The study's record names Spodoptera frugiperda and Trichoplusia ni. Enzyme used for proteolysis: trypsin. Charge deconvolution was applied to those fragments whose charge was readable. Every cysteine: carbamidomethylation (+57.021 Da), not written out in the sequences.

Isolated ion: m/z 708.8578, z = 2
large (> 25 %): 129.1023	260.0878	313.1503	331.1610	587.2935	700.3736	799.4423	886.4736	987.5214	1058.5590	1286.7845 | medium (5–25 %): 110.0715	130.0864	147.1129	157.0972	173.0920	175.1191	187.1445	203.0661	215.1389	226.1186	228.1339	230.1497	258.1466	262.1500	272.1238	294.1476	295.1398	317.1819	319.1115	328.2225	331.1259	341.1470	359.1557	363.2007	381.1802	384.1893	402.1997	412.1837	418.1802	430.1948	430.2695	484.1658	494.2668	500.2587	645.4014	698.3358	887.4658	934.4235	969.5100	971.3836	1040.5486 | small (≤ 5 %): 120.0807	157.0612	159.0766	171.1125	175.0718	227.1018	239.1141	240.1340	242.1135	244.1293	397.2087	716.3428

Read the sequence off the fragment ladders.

For the precursor at m/z 708.8578 in charge state 2+, the neutral mass is 1415.701 Da.

y series, C-terminal end first, starting from the mass of water plus a proton (19.018):
y1 175.1191: +156.1013 = R
y2 262.1500: +87.0309 = S
y3 363.2007: +101.0507 = T
y4 500.2587: +137.0580 = H
y5 587.2935: +87.0348 = S
y6 700.3736: +113.0801 = L/I
y7 799.4423: +99.0687 = V
y8 886.4736: +87.0313 = S
y9 987.5214: +101.0478 = T
y10 1058.5590: +71.0376 = A
Subtracting the last y ion from MH+: 358.15 = an unassigned stretch

b series | from N-terminus | start H+ (1.007):
b2 203.0661: +202.0588 = possibly A + M, or D + S (order not shown)
b3 260.0878: +57.0217 = G
b4 359.1557: +99.0679 = V
b5 430.1948: +71.0391 = A

So far the sequence reads [202.0588 Da]GVATSVLSHTSR, with masses in place of the unread parts. L stands for leucine or isoleucine, which have the same mass.

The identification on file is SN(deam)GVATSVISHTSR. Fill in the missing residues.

202.0588: SN(deam), 202.059 by calculation
Its calculated mass is 1415.700 Da, and the precursor gives 1415.701.

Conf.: 98%
Assignments: 1058.5590 (y10) | 260.0878 (b3) | 987.5214 (y9) | 587.2935 (y5) | 700.3736 (y6) | 886.4736 (y8) | 129.1023 (internal-GV-CO) | 331.1610 (a4) | 799.4423 (y7) | 1040.5486 (y10-H2O) | 203.0661 (b2) | 175.1191 (y1) | 500.2587 (y4) | 359.1557 (b4) | 494.2668 (y9²⁺) | 110.0715 (imm(H)) | 363.2007 (y3) | 412.1837 (b5-H2O) | 430.1948 (b5) | 969.5100 (y9-H2O) | 157.0972 (internal-GV) | 272.1238 (internal-N(deam)GV) | 402.1997 (a5) | 262.1500 (y2) | 173.0920 (internal-AT) | 341.1470 (b4-H2O) | 228.1339 (internal-GVA) | 175.0718 (a2) | 171.1125 (internal-VA) | 239.1141 (internal-HT)